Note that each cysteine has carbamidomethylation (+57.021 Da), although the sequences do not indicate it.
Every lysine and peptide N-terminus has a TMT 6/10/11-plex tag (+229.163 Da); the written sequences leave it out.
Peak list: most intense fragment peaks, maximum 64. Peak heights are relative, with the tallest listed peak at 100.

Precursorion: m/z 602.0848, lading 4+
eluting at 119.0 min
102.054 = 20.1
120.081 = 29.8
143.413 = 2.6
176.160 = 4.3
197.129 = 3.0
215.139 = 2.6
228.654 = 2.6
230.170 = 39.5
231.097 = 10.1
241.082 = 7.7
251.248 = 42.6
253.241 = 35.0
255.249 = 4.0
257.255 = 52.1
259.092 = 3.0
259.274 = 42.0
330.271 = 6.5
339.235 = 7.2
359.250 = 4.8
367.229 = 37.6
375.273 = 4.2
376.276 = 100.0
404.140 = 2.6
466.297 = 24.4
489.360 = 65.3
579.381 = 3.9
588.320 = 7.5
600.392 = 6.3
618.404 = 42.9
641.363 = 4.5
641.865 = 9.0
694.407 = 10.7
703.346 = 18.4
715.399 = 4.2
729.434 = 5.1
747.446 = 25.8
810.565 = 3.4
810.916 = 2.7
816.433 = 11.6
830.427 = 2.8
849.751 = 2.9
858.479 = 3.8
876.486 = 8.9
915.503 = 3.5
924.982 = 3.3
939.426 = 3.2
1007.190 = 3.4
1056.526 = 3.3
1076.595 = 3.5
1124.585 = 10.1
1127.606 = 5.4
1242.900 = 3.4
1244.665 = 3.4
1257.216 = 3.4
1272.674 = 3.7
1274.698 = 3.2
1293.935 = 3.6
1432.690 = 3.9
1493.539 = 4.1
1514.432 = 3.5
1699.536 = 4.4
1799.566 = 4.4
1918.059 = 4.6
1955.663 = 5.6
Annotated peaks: y1 = 376.276, y2 = 489.360, y3 = 618.404, whole tag = 230.170, b1 = 367.229, F immonium = 120.081, y4 = 747.446, b2 = 466.297, E immonium = 102.054, internal-DKDD = 703.346, b4 = 694.407, internal-TE = 231.097, y5 = 876.486, internal-EE-H2O = 241.082, internal-DKD = 588.320, a1 = 339.235, y3-H2O = 600.392, y4-H2O = 729.434, y1-NH3 = 359.250, b7^2 = 641.363, b3 = 579.381, y5-H2O = 858.479, internal-EE = 259.092
Plausible peptides: {"HVLDKDDFTEEELK": "secure"}
Elemental formula: C99[13C]12H176N21[15N]3O34
Calculated monoisotopic mass: 2404.3094 Da
Precursor mass error: +0.3 ppm
Bonds covered: 10 of 13
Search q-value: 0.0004
Protein: Protein disulfide-isomerase (MGAL_10B042352, A0A8B6BL85)
Organism: Mytilus galloprovincialis
Order not fixed by the main ion series: K5-D7, F8-T9

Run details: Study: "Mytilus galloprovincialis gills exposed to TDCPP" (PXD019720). The sample analysed here came from Mytilus galloprovincialis. The digestion used trypsin. The experiment used LTQ Orbitrap Elite as its mass spectrometer.